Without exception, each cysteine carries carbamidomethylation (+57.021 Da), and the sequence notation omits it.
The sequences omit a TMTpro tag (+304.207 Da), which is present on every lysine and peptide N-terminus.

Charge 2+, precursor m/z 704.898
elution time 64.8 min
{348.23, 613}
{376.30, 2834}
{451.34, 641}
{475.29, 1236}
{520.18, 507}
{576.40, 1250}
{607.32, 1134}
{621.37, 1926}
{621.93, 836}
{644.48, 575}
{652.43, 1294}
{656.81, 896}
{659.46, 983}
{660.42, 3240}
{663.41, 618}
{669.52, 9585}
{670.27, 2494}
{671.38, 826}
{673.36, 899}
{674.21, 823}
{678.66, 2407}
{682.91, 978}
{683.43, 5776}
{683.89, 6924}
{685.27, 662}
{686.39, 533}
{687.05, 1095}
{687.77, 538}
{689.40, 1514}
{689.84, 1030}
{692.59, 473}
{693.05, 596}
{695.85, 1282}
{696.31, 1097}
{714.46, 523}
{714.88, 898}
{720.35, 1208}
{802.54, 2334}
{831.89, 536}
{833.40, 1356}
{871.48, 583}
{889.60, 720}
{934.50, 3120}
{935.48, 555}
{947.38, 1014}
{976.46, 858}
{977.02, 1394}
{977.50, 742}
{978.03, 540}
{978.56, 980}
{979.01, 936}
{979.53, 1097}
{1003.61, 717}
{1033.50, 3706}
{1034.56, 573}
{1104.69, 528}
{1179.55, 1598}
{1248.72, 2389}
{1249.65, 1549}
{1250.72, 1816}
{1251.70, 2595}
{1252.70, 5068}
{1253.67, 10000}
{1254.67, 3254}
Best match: AVTILSNCRA
Estimated probability: 0.99
Modified residues: only the fixed ones
Chemical formula: C53[13C]7H106N16[15N]2O18S
Theoretical neutral mass: 1407.7829 Da
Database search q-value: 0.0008
From protein: O-methyltransferase, family 2 (KY5_6801, A0A291QJB7)
Position in protein: 256-265
Species: Streptomyces formicae
Specificity: one end was not made by the enzyme
Peaks accounted for: a1 = 348.23, b1 = 376.30, b2 = 475.29, y4 = 520.18, b3 = 576.40, y5 = 607.32, b9^2 = 660.42, b4 = 689.40, parent-18^2 = 695.85, y6 = 720.35, b5 = 802.54, y7 = 833.40, b6-18 = 871.48, b6 = 889.60, y8 = 934.50, y8 iso1 = 935.48, b7 = 1003.61, y9 = 1033.50, y9 iso1 = 1034.56

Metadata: The origin of the sample is Streptomyces formicae. Experimental condition: material: whole-cell biomass; medium: SFM agar; time: 5 days growth. enzyme=trypsin. Spectra from Orbitrap Eclipse, fragmentation method CID. Fragments were measured at unit resolution, so match them within 0.5 m/z.